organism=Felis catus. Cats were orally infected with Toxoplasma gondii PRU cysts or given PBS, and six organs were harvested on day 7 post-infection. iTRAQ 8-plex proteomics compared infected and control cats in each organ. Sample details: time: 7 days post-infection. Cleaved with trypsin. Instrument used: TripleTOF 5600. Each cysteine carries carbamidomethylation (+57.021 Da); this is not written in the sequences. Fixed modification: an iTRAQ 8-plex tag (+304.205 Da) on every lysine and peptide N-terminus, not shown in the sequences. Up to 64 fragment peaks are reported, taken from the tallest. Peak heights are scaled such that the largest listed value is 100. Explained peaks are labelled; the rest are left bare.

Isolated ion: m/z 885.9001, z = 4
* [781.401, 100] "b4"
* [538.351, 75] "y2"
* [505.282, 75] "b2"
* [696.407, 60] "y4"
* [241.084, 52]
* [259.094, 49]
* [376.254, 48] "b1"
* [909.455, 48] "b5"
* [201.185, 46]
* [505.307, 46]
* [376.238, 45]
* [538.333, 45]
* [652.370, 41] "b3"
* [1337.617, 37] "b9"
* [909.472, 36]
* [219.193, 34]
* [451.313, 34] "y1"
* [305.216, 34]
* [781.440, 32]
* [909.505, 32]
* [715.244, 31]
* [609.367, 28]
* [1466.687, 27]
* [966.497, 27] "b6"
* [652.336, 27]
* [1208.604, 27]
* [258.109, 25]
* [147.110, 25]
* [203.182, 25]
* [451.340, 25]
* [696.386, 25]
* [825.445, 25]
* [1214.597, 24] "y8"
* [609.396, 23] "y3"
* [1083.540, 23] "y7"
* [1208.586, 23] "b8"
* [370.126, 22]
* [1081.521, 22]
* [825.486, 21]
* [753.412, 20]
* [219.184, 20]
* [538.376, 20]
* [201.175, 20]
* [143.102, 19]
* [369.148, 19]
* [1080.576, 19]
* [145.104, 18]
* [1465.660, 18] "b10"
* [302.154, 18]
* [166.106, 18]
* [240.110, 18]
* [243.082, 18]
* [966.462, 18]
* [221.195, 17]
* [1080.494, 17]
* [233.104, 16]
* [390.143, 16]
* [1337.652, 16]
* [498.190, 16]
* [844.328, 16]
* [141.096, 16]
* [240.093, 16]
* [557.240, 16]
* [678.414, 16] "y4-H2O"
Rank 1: AEFEQGNQEQEEDSSNAEMEEESASK - confident, 99%
Modified residues: only the fixed ones
Formula: C129[13C]14H222N38[15N]2O62S
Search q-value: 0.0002
Protein: SPARC like 1 (SPARCL1, A0ABI7YN95)
Protein positions: 252-277
Precursor neutral mass: 3539.571 Da